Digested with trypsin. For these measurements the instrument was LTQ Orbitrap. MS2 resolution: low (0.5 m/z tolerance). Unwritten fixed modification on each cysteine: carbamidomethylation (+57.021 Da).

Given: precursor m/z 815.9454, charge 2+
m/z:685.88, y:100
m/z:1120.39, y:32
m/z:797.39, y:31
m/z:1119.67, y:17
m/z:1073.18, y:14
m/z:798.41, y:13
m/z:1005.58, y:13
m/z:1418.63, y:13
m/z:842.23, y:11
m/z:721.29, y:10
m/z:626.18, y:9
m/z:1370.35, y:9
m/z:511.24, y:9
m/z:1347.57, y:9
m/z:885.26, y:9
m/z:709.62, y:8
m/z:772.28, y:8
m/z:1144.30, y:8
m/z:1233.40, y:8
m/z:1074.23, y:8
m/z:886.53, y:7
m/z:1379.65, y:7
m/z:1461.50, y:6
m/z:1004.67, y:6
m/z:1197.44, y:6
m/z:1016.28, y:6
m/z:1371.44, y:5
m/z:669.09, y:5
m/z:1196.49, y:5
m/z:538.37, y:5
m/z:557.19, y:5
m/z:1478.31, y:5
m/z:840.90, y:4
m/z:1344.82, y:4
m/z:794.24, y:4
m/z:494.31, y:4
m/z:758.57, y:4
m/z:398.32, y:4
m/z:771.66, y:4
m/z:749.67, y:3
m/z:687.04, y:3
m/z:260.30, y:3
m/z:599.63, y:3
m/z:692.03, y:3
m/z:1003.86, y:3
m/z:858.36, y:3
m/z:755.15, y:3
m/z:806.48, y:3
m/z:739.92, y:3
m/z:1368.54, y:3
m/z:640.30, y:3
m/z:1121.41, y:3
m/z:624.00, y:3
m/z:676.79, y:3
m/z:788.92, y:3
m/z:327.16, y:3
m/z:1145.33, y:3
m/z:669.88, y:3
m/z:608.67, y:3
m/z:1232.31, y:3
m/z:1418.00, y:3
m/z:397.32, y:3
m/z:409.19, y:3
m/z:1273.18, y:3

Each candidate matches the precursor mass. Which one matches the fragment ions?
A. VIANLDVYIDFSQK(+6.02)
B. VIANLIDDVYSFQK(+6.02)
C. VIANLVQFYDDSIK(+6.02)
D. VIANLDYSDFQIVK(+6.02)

The answer is VIANLDYSDFQIVK(+6.02), option D.

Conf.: high, 99%
Annotation: y(5) 640.30, y(6) +D 755.15, y(7) +S 842.23, y(8) +Y 1005.58, y(9) +D 1120.39, y(10) +L 1233.40, y(11) +N 1347.57, y(12) +A 1418.63, y(12) 2+ 709.62, b(4) 398.32, b(5) +L 511.24, b(6) +D 626.18, b(12) 1379.65, b(7)-NH3 772.28, b(8)-H2O 858.36, b(13)-NH3 1461.50